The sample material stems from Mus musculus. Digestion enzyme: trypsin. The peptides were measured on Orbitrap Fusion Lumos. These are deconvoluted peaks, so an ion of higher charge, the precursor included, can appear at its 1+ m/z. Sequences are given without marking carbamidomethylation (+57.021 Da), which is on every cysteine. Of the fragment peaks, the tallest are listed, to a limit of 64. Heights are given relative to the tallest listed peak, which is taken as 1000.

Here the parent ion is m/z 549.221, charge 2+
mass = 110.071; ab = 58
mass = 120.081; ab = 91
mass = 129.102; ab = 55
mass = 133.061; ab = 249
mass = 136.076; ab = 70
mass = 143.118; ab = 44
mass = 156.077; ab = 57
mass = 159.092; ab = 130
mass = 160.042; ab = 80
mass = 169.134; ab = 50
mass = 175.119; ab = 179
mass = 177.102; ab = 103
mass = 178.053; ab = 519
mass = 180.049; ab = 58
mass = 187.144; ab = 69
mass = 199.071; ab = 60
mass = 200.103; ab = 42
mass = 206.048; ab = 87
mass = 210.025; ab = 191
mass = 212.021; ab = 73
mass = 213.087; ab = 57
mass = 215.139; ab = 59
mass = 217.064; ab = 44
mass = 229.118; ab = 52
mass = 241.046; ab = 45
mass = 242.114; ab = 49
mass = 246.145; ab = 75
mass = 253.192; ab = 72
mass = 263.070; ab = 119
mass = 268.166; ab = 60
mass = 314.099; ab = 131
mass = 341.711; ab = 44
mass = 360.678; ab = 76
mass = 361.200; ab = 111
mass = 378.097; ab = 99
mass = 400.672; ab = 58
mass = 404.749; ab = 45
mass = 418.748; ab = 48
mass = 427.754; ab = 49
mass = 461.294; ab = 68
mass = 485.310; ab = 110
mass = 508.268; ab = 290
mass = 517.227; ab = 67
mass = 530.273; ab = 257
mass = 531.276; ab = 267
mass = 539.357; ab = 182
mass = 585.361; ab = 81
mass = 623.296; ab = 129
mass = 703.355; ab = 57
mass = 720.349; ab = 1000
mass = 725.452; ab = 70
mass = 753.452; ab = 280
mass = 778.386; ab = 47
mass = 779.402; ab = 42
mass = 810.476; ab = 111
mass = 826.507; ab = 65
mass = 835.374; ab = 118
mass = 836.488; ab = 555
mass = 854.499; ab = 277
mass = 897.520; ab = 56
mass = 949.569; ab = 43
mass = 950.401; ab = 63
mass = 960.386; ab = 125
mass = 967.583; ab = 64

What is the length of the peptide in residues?
A total of 8 residues.

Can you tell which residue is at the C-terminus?
Arginine, written R.

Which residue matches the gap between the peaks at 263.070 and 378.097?
A difference of 115.027 is observed; it matches aspartate (D), residue mass 115.027.

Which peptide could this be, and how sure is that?
M(ox)DDPDFWR
Reliability: 99%
Other contenders: none in contention

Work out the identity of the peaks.
120.081: immonium F | 159.092: immonium W | 175.119: y1 | 199.071: b2-CH4SO | 263.070: b2 | 314.099: b3-CH4SO | 360.678: y5²⁺ | 361.200: y2 | 378.097: b3 | 508.268: y3 | 517.227: parent-CH4SO²⁺ | 623.296: y4 | 720.349: y5 | 835.374: y6 | 950.401: y7

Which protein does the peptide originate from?
Ribosome biogenesis protein BOP1 (Bop1, P97452), residues 162 to 169.

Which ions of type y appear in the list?
y1, y2, y3, y4, y5, y6 and y7.

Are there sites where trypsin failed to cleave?
Missed cleavages: none.